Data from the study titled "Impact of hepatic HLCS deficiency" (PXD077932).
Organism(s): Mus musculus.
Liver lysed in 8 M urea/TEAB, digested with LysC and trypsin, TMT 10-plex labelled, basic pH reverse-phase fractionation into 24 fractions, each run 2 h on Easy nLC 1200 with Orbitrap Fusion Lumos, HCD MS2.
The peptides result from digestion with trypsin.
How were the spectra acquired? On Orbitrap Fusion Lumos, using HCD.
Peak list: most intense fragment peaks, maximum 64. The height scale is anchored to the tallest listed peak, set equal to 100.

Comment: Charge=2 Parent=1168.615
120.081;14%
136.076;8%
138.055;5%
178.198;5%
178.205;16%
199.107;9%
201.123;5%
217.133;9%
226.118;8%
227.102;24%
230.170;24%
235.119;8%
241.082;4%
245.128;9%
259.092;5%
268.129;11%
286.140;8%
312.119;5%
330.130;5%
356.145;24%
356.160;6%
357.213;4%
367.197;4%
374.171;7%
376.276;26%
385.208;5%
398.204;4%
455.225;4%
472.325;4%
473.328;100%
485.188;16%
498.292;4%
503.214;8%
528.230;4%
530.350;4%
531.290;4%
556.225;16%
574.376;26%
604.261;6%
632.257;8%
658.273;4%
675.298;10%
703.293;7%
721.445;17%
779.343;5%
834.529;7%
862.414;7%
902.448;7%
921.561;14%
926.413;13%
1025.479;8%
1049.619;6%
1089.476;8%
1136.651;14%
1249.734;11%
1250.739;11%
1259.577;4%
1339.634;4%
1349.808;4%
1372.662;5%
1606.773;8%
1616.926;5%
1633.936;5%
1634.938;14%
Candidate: FPEEEAPSTVLSQSLFTPK[+229.1629], 0.99
Mods: a TMT 6/10/11-plex tag on K19 | Formula: C104[13C]4H167N22[15N]O34 | Monoisotopic mass: 2335.2150 Da | Explained intensity: 73% | Cleavages seen: 14 of 18 | Protein: Dolichyl-diphosphooligosaccharide--protein glycosyltransferase subunit 2 (Rpn2, Q9DBG6) | Organism: Mus musculus | Measured neutral mass: 2335.215 Da
Labelled peaks:
mz,ion
120.081,imm(F)
199.107,int(TP)
201.123,int(TV)
217.133,a2
227.102,int(PE)
230.170,intact tag
241.082,int(EE-H2O)
245.128,b2
259.092,int(EE)
268.129,int(PST-H2O)
286.140,int(PST)
312.119,int(EEA-H2O)
330.130,int(EEA)
356.145,int(PEE)
356.160,b3-H2O
374.171,b3
376.276,y1
385.208,int(PSTV)
473.328,y2
485.188,int(PEEE)
498.292,int(PSTVL)
503.214,b4
556.225,int(PEEEA)
574.376,y3
604.261,a5
632.257,b5
675.298,a6
703.293,b6
721.445,y4
834.529,y5
921.561,y6
1049.619,y7
1136.651,y8
1249.734,y9
1250.739,y9 isotope
1633.936,y13